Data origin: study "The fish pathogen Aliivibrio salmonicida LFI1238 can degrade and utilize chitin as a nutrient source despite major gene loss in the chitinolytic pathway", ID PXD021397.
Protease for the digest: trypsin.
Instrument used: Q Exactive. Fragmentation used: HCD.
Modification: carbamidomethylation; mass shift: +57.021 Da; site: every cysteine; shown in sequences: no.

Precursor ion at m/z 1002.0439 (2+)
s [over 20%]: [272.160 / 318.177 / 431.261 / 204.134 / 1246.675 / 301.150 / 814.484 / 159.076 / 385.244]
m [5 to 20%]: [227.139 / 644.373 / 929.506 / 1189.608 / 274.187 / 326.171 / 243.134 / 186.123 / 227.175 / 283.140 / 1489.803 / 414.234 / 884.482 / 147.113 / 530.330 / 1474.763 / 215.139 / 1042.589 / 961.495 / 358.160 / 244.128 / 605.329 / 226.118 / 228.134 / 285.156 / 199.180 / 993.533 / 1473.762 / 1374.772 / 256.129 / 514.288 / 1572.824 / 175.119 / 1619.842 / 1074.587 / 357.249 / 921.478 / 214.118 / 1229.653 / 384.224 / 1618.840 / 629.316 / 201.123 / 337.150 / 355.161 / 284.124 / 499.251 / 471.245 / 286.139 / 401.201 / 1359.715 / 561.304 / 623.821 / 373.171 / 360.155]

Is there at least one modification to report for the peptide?
Nope.

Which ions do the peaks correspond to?
147.11 → y1
159.08 → b2
186.12 → y2-H2O
199.18 → LL-CO internal
204.13 → y2
214.12 → NV internal
215.14 → LE-CO internal
227.18 → LL internal
228.13 → LN internal
243.13 → LE internal
244.13 → DK internal
272.16 → b3
285.16 → GLN internal
286.14 → LDG internal
301.15 → y3-NH3
318.18 → y3
355.16 → EDK-H2O internal
357.25 → a4
358.16 → LED internal
373.17 → EDK internal
384.22 → GLNV internal
385.24 → b4
414.23 → y4-NH3
431.26 → y4
471.25 → LLED internal
514.29 → b5
530.33 → y5
623.82 → b12²⁺
629.32 → b6
644.37 → y6
814.48 → y8
929.51 → y9
961.50 → b9
993.53 → parent-NH3²⁺
1042.59 → y10
1074.59 → b10
1189.61 → b11
1229.65 → y12-NH3
1246.68 → y12
1359.72 → b13
1374.77 → y13
1473.76 → b14
1474.76 → b14 iso1
1489.80 → y14
1572.82 → b15
1618.84 → y15
1619.84 → y15 iso1

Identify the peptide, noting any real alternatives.
SALLEDKGFLDGLNVINGK
Certainty: 99%
Other candidates: none in contention

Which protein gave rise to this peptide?
Alanine dehydrogenase (aladh, B6ENN0), residues 331 to 349.

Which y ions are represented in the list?
y1, y2, y3, y4, y5, y6, y8, y9, y10, y12, y13, y14 and y15.

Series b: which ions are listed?
b2, b3, b4, b5, b6, b9, b10, b11, b12, b13, b14 and b15.

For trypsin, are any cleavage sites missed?
Missed after K7; count 1.